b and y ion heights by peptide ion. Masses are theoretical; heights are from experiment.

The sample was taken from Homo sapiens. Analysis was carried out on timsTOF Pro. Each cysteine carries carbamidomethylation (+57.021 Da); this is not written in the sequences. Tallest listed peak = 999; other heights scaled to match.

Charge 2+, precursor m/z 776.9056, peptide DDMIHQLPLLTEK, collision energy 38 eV
(276.155 342) [y2] (362.102 464) [b3] (377.203 543) [y3]
(475.186 184) [b4] (490.287 394) [y4] (603.371 193) [y5]
(612.245 999) [b5] (700.424 631) [y6] (740.303 202) [b6]
(813.508 430) [y7] (853.387 614) [b7] (941.567 403) [y8]
(950.440 438) [b8] (1063.524 228) [b9] (1078.625 412) [y9]

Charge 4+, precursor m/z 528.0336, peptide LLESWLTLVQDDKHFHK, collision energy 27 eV
(284.172 289) [y2] (356.218 855) [b3] (406.214 156) [y6^2]
(431.240 156) [y3] (443.250 554) [b4] (463.728 662) [y7^2]
(527.757 325) [y8^2] (568.299 289) [y4] (577.291 614) [y9^2]
(629.329 457) [b5] (633.833 999) [y10^2] (684.357 806) [y11^2]
(696.394 638) [y5] (740.899 746) [y12^2] (742.413 289) [b6]
(811.421 650) [y6] (877.455 144) [y14^2] (926.448 782) [y7]
(1054.506 433) [y8] (1153.575 289) [y9]

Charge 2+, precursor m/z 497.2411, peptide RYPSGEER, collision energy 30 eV
(304.162 323) [y2] (320.172 150) [b2] (504.257 398) [b4]
(561.278 593) [b5] (577.258 436) [y5] (674.310 999) [y6]
(690.321 421) [b6] (819.363 188) [b7] (837.374 473) [y7]

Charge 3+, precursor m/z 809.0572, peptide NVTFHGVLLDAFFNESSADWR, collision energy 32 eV
(300.150 239) [b5^2] (361.198 398) [y2] (434.737 72) [b8^2]
(476.225 376) [y3] (482.710 413) [y8^2] (491.279 376) [b9^2]
(547.262 478) [y4] (548.793 999) [b10^2] (556.244 775) [y9^2]
(584.311 572) [b11^2] (629.778 442) [y10^2] (634.294 195) [y5]
(656.315 174) [b6] (657.846 405) [b12^2] (721.326 890) [y6]
(731.380 253) [b13^2] (755.383 311) [b7] (788.401 405) [b14^2]
(850.369 261) [y7] (852.923 290) [b15^2] (868.468 340) [b8]
(896.439 80) [b16^2] (964.412 391) [y8] (981.552 282) [b9]
(1096.579 80) [b10] (1106.526 72) [y19^2] (1111.480 195) [y9]
(1167.616 72) [b11] (1314.684 268) [b12] (1329.586 72) [y11]
(1670.781 94) [y14]

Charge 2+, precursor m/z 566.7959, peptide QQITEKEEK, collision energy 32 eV
(276.155 797) [y2] (370.208 860) [b3] (405.198 619) [y3]
(533.293 999) [y4] (662.336 607) [y5] (763.383 746) [y6]
(876.467 696) [y7] (1004.526 152) [y8]

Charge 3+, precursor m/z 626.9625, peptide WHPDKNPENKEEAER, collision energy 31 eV
(304.162 155) [y2] (324.146 756) [b2] (375.199 207) [y3]
(381.193 207) [y6^2] (438.212 177) [b7^2] (438.215 161) [y7^2]
(502.733 230) [b8^2] (502.736 141) [y8^2] (504.241 148) [y4]
(536.225 158) [b4] (551.262 158) [y9^2] (623.802 72) [b10^2]
(633.284 214) [y5] (664.320 131) [b5] (672.331 145) [y11^2]
(688.323 125) [b11^2] (729.845 46) [y12^2] (752.844 72) [b12^2]
(761.379 187) [y6] (778.363 286) [b6] (778.371 999) [y13^2]
(875.416 233) [b7] (875.422 151) [y7] (1101.517 122) [y9]

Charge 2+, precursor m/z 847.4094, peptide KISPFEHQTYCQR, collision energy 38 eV
(329.218 999) [b3] (426.271 268) [b4] (463.208 597) [y3]
(626.271 256) [y4] (702.382 938) [b6] (727.319 646) [y5]
(992.437 122) [y7] (1068.547 658) [b9] (1121.479 426) [y8]
(1365.600 146) [y10] (1391.641 268) [b11] (1452.632 134) [y11]

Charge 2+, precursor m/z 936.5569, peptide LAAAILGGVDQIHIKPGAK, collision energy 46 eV
(256.166 570) [b3] (275.171 158) [y3] (327.203 732) [b4]
(372.224 999) [y4] (440.287 705) [b5] (500.319 300) [y5]
(553.371 356) [b6] (610.392 152) [b7] (613.403 168) [y6]
(667.414 82) [b8] (750.462 284) [y7] (766.482 40) [b9]
(863.546 224) [y8] (881.509 99) [b10] (991.605 155) [y9]
(1106.632 224) [y10] (1122.652 73) [b12] (1205.700 139) [y11]
(1259.711 66) [b13] (1262.722 115) [y12] (1319.743 145) [y13]
(1372.795 76) [b14] (1432.827 43) [y14]

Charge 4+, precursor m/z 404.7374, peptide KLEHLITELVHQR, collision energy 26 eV
(254.648 303) [b4^2] (303.178 711) [y2] (326.698 386) [y5^2]
(371.229 348) [b3] (440.236 628) [y3] (441.743 310) [y7^2]
(508.288 356) [b4] (539.305 999) [y4] (539.319 651) [b9^2]
(621.372 220) [b5] (652.389 492) [y5] (734.456 250) [b6]
(781.432 431) [y6] (835.504 174) [b7] (882.479 280) [y7]
(964.546 515) [b8] (995.563 91) [y8] (1108.647 189) [y9]

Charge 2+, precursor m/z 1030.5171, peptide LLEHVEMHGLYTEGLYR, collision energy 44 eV
(508.288 958) [y4] (592.345 673) [b5] (637.330 204) [y5]
(738.378 204) [y6] (852.428 999) [b7]